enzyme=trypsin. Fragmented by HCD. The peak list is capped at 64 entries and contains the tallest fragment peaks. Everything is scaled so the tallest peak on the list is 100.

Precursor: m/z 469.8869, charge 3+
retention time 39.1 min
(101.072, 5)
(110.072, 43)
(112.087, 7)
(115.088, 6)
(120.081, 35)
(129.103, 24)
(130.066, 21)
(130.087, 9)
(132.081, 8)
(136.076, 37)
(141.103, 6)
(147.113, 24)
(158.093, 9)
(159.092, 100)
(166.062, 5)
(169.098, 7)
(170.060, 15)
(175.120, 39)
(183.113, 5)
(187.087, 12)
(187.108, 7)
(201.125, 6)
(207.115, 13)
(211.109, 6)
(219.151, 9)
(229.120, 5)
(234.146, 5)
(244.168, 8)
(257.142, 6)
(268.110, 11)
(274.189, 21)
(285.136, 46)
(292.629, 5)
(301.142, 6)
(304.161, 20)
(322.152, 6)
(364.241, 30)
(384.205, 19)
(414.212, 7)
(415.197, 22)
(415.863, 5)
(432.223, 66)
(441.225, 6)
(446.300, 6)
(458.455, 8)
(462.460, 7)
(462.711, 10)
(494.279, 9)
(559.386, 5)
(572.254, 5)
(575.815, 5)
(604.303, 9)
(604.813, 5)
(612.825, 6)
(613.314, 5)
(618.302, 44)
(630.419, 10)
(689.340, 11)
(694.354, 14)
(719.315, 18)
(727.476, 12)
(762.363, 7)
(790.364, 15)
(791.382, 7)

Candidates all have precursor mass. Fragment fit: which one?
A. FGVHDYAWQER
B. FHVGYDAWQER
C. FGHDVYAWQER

Best fit: B

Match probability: 99%
Peak assignments: 159.092 Imm-W; 432.223 y3; 285.136 b2; 618.302 y4; 110.072 Imm-H; 175.120 y1; 136.076 Imm-Y; 120.081 Imm-F; 415.197 y3-NH3; 304.161 y2; 384.205 b3; 719.315 b6; 790.364 b7; 689.340 y5; 158.093 y1-NH3; 112.087 Imm-R-NH3; 762.363 a7; 414.212 y3-H2O; 301.142 y4-NH3²⁺; 441.225 b4; 257.142 a2; 101.072 Imm-Q